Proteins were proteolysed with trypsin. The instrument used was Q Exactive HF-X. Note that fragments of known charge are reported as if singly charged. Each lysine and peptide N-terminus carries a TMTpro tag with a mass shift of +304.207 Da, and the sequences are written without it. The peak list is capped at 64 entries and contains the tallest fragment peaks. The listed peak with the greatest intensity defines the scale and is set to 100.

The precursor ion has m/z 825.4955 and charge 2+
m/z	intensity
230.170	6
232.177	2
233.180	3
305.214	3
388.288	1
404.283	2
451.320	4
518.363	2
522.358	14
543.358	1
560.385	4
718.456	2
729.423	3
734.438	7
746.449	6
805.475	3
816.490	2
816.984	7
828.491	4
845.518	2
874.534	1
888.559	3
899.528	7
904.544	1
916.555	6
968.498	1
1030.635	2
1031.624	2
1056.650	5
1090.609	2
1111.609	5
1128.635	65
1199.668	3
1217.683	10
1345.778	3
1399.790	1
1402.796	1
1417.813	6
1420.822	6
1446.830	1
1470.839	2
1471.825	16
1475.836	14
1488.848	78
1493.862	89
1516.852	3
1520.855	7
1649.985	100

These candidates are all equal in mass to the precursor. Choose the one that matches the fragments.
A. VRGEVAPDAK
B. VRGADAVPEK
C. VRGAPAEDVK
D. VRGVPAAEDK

Answer: A
Count of matched b and y ions: 13 for A, 5 for B, 5 for C and 5 for D.

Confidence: very high
Interpreted peaks: {"451.320": "y1", "522.358": "y2", "734.438": "y4", "805.475": "y5", "904.544": "y6", "1090.609": "y8", "404.283": "b1", "560.385": "b2", "746.449": "b4", "845.518": "b5", "916.555": "b6", "1128.635": "b8", "1199.668": "b9", "543.358": "b2-NH3", "729.423": "b4-NH3", "828.491": "b5-NH3", "899.528": "b6-NH3", "1111.609": "b8-NH3", "718.456": "a4", "888.559": "a6", "816.490": "precursor-H2O^2", "816.984": "precursor-NH3^2", "1649.985": "precursor", "305.214": "whole tag"}